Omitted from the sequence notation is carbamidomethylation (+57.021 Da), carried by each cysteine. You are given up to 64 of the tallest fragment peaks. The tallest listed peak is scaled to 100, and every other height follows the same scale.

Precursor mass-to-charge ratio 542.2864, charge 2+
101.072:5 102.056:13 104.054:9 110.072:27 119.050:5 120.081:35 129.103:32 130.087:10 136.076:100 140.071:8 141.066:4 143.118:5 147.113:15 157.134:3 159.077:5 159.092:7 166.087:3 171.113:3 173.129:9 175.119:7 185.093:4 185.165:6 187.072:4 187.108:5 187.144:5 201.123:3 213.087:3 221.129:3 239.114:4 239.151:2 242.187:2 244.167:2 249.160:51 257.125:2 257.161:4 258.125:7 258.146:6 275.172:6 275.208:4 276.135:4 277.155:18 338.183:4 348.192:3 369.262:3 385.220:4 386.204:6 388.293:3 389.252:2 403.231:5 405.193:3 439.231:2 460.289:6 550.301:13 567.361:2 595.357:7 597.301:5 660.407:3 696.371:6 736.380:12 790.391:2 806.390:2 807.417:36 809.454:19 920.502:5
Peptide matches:
1. YLAWFQQK (prob. 99%)
Intensity explained: 65% | Cleavages seen: 7 of 7 | Neutral mass: 1082.558 Da | Stretches of unproven order: none
Ions assigned: [(101.072, "imm Q"), (120.081, "imm F"), (129.103, "y1-H2O"), (130.087, "y1-NH3"), (136.076, "imm Y"), (147.113, "y1"), (159.092, "imm W"), (249.160, "a2"), (257.125, "int QQ"), (257.161, "y2-H2O"), (258.125, "int AW"), (258.146, "y2-NH3"), (275.172, "y2"), (276.135, "int FQ"), (277.155, "b2"), (348.192, "b3"), (385.220, "y3-H2O"), (386.204, "y3-NH3"), (403.231, "y3"), (405.193, "int AWF"), (550.301, "y4"), (736.380, "y5"), (790.391, "y6-NH3"), (807.417, "y6"), (920.502, "y7")]

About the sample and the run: organism=Homo sapiens. Recorded for this sample: material: blood plasma; clinical group: obesity; extract: undepleted plasma digest. Precursors were fragmented using HCD.